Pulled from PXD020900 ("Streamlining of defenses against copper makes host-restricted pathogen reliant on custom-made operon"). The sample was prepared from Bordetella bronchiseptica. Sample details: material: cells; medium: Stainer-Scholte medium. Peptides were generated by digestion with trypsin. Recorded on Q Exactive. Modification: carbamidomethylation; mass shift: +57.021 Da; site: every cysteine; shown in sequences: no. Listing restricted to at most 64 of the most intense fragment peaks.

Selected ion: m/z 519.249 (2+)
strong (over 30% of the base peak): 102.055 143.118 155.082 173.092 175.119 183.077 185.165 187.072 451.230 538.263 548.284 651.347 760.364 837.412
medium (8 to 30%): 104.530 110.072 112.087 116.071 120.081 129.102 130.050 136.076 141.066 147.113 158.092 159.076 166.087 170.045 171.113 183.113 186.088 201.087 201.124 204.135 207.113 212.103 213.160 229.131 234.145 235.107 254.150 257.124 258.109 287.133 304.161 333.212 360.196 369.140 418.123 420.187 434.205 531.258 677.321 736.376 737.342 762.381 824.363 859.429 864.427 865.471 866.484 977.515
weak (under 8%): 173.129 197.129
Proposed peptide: EAGELSFER
Conf.: very strong
Calculated mass: 1036.4825 Da | Backbone bonds with an ion: 7 of 8 | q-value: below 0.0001 | Protein: CobW C-terminal domain-containing protein (BB0181, A0A0H3LGM7) | Location: 93-101 | Species: Bordetella bronchiseptica | Neutral mass: 1036.483 Da | Residues the ladder does not order: E1-A2
Fragment matches: 102.055: a1, 112.087: imm(R-NH3), 120.081: imm(F), 158.092: y1-NH3, 173.092: a2, 175.119: y1, 183.077: b2-H2O, 201.087: b2, 258.109: b3, 287.133: y2-NH3, 304.161: y2, 369.140: b4-H2O, 434.205: y3-NH3, 451.230: y3, 538.263: y4, 651.347: y5, 762.381: y6-H2O, 837.412: y7